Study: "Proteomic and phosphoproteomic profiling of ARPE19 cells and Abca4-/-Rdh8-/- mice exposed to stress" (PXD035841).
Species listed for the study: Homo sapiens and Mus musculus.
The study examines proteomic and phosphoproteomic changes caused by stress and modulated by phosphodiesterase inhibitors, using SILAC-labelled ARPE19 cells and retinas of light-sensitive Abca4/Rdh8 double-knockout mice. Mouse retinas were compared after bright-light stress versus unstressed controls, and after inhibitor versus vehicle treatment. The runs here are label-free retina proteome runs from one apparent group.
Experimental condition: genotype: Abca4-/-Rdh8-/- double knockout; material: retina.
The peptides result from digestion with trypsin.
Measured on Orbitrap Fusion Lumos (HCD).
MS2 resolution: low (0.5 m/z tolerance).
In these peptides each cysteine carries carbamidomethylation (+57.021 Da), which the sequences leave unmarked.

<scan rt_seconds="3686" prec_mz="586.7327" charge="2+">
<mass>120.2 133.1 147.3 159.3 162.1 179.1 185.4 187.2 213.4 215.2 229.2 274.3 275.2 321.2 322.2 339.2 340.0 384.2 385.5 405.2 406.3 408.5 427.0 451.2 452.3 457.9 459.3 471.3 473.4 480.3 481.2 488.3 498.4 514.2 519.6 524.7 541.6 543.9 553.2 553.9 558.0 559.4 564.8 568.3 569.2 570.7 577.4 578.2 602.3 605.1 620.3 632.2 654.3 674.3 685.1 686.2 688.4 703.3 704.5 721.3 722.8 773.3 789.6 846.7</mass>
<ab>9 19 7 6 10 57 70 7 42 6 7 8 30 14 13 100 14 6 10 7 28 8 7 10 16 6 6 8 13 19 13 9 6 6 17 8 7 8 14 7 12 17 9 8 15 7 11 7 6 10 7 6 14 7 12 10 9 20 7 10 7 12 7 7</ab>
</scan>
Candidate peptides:
#1 NCMLTTLCC - moderate, 65%
#2 NCMLTTICC - very weak, 30%
I/L variants: identical fragment masses.
Neutral mass: 1171.451 Da
Peak labels for the first candidate: 339.2 y2, 179.1 y1, 275.2 b2, 406.3 b3, 452.3 y3, 321.2 y2-18, 654.3 y5, 721.3 b6, 620.3 b5, 602.3 b5-18